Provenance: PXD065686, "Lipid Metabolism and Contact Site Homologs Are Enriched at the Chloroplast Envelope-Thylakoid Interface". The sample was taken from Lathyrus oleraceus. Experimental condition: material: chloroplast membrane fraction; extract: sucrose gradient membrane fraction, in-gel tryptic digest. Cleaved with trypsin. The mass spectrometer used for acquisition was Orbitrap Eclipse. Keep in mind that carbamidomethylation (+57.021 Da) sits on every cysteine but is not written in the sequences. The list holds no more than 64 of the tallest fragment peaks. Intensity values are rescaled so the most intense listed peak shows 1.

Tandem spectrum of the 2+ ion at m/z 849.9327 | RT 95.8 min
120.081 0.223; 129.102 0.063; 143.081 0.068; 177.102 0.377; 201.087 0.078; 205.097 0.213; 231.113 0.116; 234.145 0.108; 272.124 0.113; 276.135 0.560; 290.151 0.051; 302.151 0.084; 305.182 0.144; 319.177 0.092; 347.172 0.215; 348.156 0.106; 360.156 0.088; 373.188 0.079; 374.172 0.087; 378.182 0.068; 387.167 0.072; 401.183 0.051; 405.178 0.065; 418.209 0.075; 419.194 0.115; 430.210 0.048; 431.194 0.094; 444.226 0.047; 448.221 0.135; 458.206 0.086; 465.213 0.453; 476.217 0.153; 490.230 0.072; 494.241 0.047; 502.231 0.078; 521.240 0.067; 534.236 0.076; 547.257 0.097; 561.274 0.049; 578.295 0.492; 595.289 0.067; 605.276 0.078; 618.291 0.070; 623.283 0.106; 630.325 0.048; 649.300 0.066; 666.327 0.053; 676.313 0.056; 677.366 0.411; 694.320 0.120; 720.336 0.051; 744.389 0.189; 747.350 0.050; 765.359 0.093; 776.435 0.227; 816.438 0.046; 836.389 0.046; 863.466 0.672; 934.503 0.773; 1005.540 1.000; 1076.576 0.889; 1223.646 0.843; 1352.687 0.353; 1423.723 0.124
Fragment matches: 234.145 (y2 +SK); 305.182 (y3 +A); 465.213 (y4 +C); 578.295 (y5 +L); 677.366 (y6 +V); 776.435 (y7 +V); 863.466 (y8 +S); 934.503 (y9 +A); 1005.540 (y10 +A); 1076.576 (y11 +A); 1223.646 (y12 +F); 1352.687 (y13 +E); 1423.723 (y14 +A); 205.097 (b2 +GF); 276.135 (b3 +A); 347.172 (b4 +A); 476.217 (b5 +E); 623.283 (b6 +F); 694.320 (b7 +A); 765.359 (b8 +A); 836.389 (b9 +A); 129.102 (y1-H2O); 561.274 (y5-NH3); 458.206 (b5-H2O); 605.276 (b6-H2O); 676.313 (b7-H2O); 747.350 (b8-H2O); 177.102 (a2); 319.177 (a4); 448.221 (a5); 595.289 (a6); 666.327 (a7); 143.081 (internal AA); 201.087 (internal AE); 272.124 (internal AAE); 290.151 (internal FAA); 348.156 (internal AEF); 373.188 (internal VLC); 419.194 (internal FAAE); 444.226 (internal VLCA); 120.081 (immonium F)
Top hit: GFAAEFAAASVVLCASK (secure, 99%)
Calculated monoisotopic mass: 1697.8447 Da
Mass error: +3.6 ppm
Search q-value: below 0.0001
Protein match: Phosphate transporter (KIW84_043429, A0A9D5AUP7)
Residues: 534-550
Protein's organism: Pisum sativum
Observed mass: 1697.851 Da
Order taken from the database: G1-F2, S16-K17